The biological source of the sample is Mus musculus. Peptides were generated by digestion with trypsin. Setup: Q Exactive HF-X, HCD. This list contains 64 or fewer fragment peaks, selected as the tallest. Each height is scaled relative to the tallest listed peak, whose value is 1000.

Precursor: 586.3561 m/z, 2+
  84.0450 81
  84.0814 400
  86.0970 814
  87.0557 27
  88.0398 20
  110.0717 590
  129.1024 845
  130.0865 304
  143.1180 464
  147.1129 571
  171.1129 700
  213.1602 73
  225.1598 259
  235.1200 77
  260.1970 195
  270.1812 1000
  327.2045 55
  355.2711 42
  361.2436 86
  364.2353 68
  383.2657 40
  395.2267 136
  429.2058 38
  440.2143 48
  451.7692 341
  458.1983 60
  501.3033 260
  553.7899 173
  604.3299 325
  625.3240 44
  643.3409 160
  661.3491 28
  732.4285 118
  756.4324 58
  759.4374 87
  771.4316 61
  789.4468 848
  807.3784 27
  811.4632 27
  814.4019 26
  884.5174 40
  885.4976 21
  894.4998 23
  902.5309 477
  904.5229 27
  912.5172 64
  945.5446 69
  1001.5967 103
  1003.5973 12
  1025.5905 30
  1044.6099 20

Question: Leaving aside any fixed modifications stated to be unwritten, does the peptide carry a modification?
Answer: None to report.

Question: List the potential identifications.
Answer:
* GLVIGKGGETIK [99%]

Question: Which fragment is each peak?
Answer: immonium E-H2O 84.0450 | immonium K-NH3 84.0814 | immonium L/I 86.0970 | y1-H2O 129.1024 | y1-NH3 130.0865 | a2 143.1180 | y1 147.1129 | b2 171.1129 | int. LV 213.1602 | y2 260.1970 | b3 270.1812 | a4 355.2711 | y3 361.2436 | b4 383.2657 | y8^2+ 395.2267 | y9^2+ 451.7692 | y10^2+ 501.3033 | y6 604.3299 | y7 732.4285 | y8-H2O 771.4316 | y8 789.4468 | b9 811.4632 | y9-H2O 884.5174 | y9-NH3 885.4976 | b10-H2O 894.4998 | y9 902.5309 | b10 912.5172 | y10 1001.5967 | b11 1025.5905

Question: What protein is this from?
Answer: Far upstream element-binding protein 1 (Fubp1, Q91WJ8), residues 194 to 205; it is shared, with other genes numbering 2.

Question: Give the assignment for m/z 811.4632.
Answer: It is b9 at m/z 811.4632: the first 9 residues (GLVIGKGGE), charge 1+.

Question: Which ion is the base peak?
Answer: At m/z 270.1812: b3, corresponding to the first 3 residues (GLV), charge 1+.

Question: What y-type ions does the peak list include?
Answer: y1, y2, y3, y6, y7, y8, y9 and y10.